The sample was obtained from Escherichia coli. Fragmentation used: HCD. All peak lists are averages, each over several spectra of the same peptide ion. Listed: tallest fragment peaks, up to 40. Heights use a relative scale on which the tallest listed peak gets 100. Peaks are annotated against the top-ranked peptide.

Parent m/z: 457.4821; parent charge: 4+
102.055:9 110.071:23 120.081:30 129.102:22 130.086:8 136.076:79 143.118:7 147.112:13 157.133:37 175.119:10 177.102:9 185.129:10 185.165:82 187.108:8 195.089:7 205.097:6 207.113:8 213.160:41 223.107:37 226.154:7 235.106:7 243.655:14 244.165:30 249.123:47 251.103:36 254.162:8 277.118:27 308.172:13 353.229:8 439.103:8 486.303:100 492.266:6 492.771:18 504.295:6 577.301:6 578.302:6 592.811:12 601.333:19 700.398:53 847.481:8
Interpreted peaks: 102.055 immonium E; 110.071 immonium H; 129.102 y1-H2O; 130.086 y1-NH3; 147.112 y1; 254.162 b2; 353.229 b3
Best hit: RPVSSDDVEM[+15.9949]AINHIK (60%) or other (40%)